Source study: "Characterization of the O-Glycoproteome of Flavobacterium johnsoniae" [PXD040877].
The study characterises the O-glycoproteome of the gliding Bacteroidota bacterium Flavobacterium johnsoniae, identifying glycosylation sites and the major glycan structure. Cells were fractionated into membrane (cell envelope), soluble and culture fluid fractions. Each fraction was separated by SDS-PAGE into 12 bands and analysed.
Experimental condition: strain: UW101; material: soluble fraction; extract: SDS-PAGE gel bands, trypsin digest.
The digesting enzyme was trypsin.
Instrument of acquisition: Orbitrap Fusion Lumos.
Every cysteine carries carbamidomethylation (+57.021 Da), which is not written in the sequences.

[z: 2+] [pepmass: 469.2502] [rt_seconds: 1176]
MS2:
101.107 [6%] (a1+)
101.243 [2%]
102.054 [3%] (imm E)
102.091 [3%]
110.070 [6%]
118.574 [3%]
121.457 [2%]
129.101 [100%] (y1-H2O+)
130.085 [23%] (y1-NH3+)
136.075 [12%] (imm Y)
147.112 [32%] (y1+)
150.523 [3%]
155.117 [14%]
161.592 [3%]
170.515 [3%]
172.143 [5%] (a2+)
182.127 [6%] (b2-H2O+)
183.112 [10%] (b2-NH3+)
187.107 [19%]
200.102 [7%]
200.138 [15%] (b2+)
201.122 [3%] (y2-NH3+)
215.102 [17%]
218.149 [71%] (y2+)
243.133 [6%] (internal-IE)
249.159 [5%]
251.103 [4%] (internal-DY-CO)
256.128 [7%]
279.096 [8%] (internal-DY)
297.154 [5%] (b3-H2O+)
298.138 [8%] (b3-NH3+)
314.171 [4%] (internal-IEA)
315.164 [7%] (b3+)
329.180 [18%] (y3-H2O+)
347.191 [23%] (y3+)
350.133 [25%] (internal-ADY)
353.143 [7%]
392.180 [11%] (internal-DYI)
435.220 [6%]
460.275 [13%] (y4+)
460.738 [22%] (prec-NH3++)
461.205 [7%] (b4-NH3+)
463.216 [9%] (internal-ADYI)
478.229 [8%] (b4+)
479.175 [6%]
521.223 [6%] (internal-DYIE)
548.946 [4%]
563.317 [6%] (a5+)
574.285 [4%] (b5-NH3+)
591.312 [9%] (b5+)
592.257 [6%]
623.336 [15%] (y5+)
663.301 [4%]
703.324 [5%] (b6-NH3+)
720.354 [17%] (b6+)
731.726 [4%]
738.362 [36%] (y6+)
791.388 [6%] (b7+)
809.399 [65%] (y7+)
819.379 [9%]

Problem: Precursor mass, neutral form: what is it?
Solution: 936.486 Da [(m/z − 1.00728) × 2].

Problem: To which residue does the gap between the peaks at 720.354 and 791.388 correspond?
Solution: Observed difference: 71.034. Matching residue: alanine (A). Residue mass: 71.037.

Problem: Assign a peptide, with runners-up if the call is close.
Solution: KADYIEAK
ID confidence: secure, 99%

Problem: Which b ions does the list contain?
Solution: b2, b3, b4, b5, b6 and b7.

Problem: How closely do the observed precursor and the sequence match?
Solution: Theoretical m/z = 469.2531, thus error = -6.2 ppm.

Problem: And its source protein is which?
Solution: Zinc finger, SWIM domain protein (Fjoh_4732, A5FAP2), residues 390 to 397.

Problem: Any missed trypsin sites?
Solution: Total missed: 1 (after K1).